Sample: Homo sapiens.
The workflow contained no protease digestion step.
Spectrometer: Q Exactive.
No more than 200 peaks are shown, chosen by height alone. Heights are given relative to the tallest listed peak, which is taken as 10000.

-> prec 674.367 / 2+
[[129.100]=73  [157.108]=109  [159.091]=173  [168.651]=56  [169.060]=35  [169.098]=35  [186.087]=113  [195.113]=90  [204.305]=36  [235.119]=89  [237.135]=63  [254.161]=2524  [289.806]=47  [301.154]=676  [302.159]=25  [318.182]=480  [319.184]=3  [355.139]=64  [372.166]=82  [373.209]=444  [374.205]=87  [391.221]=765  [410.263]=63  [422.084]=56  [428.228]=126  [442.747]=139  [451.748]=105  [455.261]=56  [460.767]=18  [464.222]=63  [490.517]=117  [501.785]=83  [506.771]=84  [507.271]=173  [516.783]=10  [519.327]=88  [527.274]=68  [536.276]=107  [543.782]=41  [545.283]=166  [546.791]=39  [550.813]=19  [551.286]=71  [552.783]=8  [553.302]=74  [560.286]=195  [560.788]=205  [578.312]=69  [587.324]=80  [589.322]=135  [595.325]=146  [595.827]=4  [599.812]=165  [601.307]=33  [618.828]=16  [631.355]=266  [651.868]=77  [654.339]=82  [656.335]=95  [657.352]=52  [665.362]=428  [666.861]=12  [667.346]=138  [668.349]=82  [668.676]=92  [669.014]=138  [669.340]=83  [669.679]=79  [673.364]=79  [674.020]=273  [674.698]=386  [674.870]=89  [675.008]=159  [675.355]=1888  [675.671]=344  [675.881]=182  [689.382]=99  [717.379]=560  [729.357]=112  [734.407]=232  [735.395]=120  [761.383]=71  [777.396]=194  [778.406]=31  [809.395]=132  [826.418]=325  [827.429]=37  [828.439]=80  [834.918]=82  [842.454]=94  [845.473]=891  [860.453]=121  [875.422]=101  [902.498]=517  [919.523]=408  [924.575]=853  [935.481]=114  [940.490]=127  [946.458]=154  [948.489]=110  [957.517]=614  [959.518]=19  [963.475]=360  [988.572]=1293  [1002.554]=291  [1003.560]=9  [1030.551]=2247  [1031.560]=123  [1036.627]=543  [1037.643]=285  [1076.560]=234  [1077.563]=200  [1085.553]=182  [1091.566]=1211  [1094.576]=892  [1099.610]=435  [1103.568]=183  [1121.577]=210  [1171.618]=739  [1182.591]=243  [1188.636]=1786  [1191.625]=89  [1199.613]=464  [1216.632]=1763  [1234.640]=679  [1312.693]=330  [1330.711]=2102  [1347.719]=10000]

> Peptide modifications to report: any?
No, none to report.

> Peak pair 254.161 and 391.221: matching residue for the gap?
gap=137.060; residue=histidine (H); residue mass=137.059

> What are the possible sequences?
RPHPTQKGQWL - very strong, 99%

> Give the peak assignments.
318.182	y2
631.355	y5
957.517	y8
1094.576	y9
1191.625	y10
254.161	b2
391.221	b3
589.322	b5
717.379	b6
845.473	b7
902.498	b8
451.748	b8++
1030.551	b9
1216.632	b10
428.228	y3-H2O
842.454	y7-H2O
940.490	y8-NH3
1076.560	y9-H2O
237.135	b2-NH3
373.209	b3-H2O
828.439	b7-NH3
442.747	b8-H2O++
506.771	b9-H2O++
507.271	b9-NH3++
1199.613	b10-NH3
599.812	b10-H2O++
689.382	a6
1002.554	a9
1188.636	a10
665.362	precursor-H2O++
372.166	int GQW
455.261	int PTQK
464.222	int HPTQ
159.091	W immonium
319.184	y2 iso1
1003.560	a9 iso1
1031.560	b9 iso1
1077.563	y9-H2O iso1

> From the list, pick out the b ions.
b2, b3, b5, b6, b7, b8, b9 and b10.